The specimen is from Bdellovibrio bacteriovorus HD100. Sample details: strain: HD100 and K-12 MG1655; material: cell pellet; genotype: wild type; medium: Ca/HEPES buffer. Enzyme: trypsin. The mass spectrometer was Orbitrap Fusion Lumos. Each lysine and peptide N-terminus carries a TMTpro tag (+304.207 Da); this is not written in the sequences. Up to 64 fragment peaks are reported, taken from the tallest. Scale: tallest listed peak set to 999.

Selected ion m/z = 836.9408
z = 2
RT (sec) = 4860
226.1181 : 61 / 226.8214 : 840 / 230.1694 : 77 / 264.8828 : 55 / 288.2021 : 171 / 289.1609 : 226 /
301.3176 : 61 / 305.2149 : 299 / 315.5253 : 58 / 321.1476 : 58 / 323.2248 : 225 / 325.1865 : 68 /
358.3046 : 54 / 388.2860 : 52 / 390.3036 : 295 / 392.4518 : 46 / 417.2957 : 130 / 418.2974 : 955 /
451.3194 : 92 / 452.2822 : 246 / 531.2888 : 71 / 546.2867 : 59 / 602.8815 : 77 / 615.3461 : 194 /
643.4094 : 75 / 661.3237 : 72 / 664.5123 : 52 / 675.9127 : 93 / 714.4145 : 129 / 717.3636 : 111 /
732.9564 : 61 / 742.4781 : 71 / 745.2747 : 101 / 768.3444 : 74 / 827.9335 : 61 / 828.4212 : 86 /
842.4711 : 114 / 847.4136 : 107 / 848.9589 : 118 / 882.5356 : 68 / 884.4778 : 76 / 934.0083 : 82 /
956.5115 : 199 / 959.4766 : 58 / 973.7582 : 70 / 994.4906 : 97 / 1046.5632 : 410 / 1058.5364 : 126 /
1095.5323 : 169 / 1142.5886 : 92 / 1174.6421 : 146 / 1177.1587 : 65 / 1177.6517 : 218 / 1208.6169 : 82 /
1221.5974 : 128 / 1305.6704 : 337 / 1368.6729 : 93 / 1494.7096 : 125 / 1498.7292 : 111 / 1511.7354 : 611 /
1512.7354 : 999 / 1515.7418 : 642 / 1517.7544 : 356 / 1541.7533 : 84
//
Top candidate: FYVQNWIENR (confidence 99%)
Chemical formula: C72[13C]7H114N18[15N]2O20
Calculated monoisotopic mass: 1671.8694 Da
Precursor mass error: -1.4 ppm
Share of listed intensity explained: 19%
Bonds covered: 7 of 9
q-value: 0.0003
Protein match: Putative methyltransferase (Bd1701, Q6MMD4)
Precursor neutral mass: 1671.867 Da
Peak assignments: 289.16 = y2, 531.29 = y4, 717.36 = y5, 959.48 = y7, 1058.54 = y8, 1221.60 = y9, 452.28 = b1, 615.35 = b2, 714.41 = b3, 842.47 = b4, 956.51 = b5, 1142.59 = b6, 827.93 = prec-H2O++, 828.42 = prec-NH3++, 305.21 = whole tag